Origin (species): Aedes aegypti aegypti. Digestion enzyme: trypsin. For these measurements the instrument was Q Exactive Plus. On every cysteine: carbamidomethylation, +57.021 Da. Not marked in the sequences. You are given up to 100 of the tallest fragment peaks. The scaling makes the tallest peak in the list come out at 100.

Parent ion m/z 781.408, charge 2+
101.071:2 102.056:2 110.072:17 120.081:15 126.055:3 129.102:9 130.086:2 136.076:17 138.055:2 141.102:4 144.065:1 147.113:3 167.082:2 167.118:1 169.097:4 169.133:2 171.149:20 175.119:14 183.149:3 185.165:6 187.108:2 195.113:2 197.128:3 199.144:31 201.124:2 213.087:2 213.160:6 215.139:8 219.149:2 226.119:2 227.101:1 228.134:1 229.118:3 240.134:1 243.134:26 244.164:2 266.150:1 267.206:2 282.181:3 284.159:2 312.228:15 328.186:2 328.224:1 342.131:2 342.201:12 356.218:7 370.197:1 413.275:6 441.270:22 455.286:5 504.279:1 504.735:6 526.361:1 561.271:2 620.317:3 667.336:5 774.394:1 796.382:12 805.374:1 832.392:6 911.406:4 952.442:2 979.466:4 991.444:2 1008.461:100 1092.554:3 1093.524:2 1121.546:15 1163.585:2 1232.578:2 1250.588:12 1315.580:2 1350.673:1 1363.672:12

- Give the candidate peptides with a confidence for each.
  VVLEIPDEYLTDR
Certainty: very strong

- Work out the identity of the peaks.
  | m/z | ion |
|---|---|
| 102.056 | Imm-E |
| 136.076 | Imm-Y |
| 171.149 | a_2 |
| 175.119 | y_1 |
| 185.165 | int VL-CO |
| 197.128 | int LT-H2O |
| 199.144 | b_2 |
| 213.087 | int PD |
| 213.160 | int VL |
| 215.139 | int LT |
| 243.134 | int LE |
| 312.228 | b_3 |
| 342.131 | int PDE |
| 342.201 | int VLE |
| 356.218 | int LEI |
| 413.275 | a_4 |
| 441.270 | b_4 |
| 455.286 | int VLEI |
| 504.279 | y_4 |
| 504.735 | y_8(2+) |
| 561.271 | y_9(2+) |
| 667.336 | y_5 |
| 796.382 | y_6 |
| 911.406 | y_7 |
| 991.444 | y_8-NH3 |
| 1008.461 | y_8 |
| 1121.546 | y_9 |
| 1232.578 | y_10-H2O |
| 1250.588 | y_10 |
| 1363.672 | y_11 |

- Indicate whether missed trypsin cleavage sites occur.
  No missed sites.

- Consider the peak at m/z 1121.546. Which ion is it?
  The annotation at m/z 1121.546 is y_9, which stands for the last 9 residues (IPDEYLTDR), charge 1+.